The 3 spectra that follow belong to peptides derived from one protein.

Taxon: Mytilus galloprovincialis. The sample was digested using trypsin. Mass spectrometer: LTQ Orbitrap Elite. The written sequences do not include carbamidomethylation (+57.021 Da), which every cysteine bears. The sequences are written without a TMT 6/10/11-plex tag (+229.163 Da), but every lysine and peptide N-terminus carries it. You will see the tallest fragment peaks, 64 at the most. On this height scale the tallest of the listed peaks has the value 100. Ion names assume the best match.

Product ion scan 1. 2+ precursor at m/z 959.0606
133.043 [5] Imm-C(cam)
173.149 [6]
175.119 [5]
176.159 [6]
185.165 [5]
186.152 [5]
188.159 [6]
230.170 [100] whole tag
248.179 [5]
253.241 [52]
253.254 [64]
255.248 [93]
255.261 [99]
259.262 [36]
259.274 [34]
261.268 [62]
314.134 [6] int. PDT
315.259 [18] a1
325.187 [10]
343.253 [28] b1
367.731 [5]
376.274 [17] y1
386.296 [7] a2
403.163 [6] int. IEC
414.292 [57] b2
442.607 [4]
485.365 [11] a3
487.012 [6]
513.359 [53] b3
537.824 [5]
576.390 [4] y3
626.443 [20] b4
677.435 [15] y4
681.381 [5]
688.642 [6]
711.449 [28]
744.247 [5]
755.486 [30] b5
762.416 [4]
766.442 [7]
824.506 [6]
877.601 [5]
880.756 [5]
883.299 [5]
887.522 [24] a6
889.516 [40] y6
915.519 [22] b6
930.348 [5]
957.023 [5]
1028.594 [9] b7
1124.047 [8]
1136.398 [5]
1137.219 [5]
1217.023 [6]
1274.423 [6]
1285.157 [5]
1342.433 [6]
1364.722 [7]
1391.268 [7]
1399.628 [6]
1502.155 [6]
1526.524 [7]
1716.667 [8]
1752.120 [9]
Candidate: LAVIECIPDTSLK
Estimated confidence: firm

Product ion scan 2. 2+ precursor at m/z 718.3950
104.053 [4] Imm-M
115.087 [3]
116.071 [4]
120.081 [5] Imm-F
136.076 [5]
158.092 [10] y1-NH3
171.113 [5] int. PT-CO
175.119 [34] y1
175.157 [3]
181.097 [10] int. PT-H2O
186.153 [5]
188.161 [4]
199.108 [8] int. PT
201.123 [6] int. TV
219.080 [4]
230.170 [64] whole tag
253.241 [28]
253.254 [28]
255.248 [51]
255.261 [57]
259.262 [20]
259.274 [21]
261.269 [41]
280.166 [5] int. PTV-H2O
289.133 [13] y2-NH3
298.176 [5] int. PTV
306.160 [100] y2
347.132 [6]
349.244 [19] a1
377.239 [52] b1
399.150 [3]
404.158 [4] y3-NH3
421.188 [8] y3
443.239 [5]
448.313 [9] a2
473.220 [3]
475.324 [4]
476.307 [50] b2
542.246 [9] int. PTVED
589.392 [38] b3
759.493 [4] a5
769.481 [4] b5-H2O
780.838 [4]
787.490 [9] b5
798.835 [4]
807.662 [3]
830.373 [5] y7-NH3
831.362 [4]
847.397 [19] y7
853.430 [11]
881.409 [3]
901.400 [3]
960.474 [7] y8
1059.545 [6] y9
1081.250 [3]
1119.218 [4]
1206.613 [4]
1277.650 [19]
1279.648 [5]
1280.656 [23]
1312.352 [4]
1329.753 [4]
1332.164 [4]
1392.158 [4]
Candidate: FVLPTVEDMR
Estimated confidence: firm

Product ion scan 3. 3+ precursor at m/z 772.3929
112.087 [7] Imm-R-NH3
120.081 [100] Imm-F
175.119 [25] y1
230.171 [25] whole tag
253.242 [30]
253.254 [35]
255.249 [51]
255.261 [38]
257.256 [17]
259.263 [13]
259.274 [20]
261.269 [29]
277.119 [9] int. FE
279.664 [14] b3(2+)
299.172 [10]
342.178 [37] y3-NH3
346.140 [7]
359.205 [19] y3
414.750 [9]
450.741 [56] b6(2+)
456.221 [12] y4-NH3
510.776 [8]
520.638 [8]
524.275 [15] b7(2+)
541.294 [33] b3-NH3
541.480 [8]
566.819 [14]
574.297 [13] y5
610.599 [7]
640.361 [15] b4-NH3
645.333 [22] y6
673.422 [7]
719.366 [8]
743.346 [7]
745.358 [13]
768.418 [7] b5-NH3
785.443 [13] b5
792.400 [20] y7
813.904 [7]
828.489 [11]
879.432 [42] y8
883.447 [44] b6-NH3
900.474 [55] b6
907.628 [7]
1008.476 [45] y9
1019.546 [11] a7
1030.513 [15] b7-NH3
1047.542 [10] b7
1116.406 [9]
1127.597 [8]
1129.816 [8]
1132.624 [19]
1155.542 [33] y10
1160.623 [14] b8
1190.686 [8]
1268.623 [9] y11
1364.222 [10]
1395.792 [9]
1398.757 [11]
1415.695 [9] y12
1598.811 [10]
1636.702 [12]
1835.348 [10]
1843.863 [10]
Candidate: GRDVQDFLFESFATNPSR
Estimated confidence: firm

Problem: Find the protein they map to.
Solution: Thioredoxin domain-containing protein (MGAL_10B036337, A0A8B6BLQ8).

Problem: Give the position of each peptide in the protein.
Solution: LAVIECIPDTSLK (176-188), GRDVQDFLFESFATNPSR (191-208), FVLPTVEDMR (240-249).

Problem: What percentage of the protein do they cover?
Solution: 41 of 380 residues covered (11%).